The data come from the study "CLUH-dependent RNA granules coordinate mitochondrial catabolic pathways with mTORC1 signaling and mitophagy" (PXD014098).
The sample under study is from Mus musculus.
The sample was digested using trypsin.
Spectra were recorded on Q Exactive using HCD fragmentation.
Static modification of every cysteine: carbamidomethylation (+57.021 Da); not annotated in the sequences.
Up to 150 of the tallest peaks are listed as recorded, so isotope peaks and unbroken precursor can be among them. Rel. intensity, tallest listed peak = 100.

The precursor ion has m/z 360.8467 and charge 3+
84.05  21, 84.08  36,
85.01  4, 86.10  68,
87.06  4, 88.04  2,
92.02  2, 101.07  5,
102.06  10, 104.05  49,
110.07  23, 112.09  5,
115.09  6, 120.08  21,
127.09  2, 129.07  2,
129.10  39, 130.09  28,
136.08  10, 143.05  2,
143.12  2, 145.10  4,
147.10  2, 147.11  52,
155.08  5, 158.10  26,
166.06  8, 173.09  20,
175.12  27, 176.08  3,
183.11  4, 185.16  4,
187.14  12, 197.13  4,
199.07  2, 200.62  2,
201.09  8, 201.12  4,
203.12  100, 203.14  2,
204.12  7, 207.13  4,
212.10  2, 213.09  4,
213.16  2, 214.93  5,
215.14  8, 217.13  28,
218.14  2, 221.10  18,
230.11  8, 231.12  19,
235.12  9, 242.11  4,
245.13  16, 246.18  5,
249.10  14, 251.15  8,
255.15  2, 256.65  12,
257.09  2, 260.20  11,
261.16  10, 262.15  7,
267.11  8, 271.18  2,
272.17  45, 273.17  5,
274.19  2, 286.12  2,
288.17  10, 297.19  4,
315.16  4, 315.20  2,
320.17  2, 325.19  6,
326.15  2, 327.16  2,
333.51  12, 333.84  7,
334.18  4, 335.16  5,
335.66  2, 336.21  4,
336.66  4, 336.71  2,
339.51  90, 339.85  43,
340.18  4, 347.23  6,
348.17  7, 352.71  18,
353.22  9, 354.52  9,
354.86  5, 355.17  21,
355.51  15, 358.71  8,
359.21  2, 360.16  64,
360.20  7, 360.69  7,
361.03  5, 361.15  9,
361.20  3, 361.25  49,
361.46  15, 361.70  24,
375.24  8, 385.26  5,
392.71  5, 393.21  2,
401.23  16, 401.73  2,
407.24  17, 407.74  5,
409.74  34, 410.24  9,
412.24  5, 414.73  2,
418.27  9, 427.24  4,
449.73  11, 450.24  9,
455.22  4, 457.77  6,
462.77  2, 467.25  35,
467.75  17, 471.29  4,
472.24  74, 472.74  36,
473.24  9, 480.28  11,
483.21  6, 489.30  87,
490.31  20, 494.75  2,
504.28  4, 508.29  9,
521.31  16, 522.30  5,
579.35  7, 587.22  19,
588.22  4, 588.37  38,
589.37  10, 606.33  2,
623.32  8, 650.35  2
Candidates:
1) M(+15.99)DNYRIPR, probability 99%
Mods: oxidation on M1; Error: +0.1 ppm; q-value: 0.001; Stretches of unproven order: none
Fragment ions: imm L/I 86.10, imm N 87.06, imm D 88.04, imm M 104.05, imm R-NH3 112.09, imm Y 136.08, y1 175.12, b2-CH4SO 199.07, y2-NH3 255.15, y4²⁺ 271.18, y2 272.17, y2 iso1 273.17, precursor-CH4SO³⁺ 339.51, precursor-CH4SO³⁺ iso1 339.85, precursor-CH4SO³⁺ iso2 340.18, y5²⁺ 352.71, y5²⁺ iso1 353.22, precursor-NH3³⁺ 355.17, precursor-NH3³⁺ iso1 355.51, y3 385.26, y6²⁺ 409.74, y6²⁺ iso1 410.24, y7²⁺ 467.25, y7²⁺ iso1 467.75